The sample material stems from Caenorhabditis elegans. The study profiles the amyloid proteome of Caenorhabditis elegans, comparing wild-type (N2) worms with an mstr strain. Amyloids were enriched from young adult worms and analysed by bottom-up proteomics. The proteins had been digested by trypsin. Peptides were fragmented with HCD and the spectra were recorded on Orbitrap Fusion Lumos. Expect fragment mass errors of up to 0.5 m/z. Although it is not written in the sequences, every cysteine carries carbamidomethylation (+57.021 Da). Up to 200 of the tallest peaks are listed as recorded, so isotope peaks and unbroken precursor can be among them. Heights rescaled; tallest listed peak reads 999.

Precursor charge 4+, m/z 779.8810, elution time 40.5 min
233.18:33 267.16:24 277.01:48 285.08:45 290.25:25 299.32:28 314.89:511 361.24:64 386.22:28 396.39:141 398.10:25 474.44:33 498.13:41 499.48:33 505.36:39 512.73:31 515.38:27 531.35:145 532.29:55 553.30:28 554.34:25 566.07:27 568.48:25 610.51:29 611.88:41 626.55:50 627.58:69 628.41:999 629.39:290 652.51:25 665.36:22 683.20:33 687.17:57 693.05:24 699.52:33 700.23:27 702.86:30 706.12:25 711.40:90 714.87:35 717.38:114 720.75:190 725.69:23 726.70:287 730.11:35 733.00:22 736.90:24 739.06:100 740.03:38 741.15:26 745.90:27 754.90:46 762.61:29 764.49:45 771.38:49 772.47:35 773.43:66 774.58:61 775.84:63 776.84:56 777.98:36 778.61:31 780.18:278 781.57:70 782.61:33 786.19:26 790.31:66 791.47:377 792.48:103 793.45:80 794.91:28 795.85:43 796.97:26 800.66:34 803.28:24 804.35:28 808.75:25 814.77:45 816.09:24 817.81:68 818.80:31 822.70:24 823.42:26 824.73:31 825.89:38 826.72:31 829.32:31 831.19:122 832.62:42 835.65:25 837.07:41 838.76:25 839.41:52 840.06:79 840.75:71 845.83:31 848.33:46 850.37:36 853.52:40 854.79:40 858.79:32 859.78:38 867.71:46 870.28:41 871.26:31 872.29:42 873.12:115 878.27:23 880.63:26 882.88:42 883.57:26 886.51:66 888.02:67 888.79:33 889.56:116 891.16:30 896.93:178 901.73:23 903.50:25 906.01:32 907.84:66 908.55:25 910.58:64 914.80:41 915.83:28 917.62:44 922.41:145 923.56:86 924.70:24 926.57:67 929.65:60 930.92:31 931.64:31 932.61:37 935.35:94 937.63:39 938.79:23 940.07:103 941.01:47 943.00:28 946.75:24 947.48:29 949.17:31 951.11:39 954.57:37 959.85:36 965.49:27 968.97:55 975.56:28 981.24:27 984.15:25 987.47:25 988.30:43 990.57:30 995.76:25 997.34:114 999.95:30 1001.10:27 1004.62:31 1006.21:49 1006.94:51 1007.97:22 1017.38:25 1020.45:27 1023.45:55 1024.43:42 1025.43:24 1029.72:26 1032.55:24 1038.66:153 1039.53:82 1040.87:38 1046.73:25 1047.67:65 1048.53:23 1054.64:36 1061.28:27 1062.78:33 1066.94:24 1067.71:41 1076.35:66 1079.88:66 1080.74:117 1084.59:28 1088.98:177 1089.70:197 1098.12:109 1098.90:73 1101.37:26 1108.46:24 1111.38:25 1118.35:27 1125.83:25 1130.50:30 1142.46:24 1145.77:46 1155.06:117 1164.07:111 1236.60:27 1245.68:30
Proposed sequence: CDIDIRKDLYAN[+0.9840]TVLSGGTTMYPGIADR [80%]; alternatively CDIDIR[+0.9840]KDLYANTVLSGGTTMYPGIADR [5%]
Peak assignments (best match):
| m/z | ion |
|---|---|
| 290.25 | y2 |
| 531.35 | y5 |
| 628.41 | y6 |
| 314.89 | y6++ |
| 791.47 | y7 |
| 396.39 | y7++ |
| 922.41 | y8 |
| 896.93 | b15++ |
| 940.07 | b16++ |
| 997.34 | b18++ |
| 1098.12 | b20++ |
| 831.19 | b14-H2O++ |
| 1038.66 | b19-H2O++ |
| 532.29 | y5 13C |
| 629.39 | y6 13C |
| 792.48 | y7 13C |
| 923.56 | y8 13C |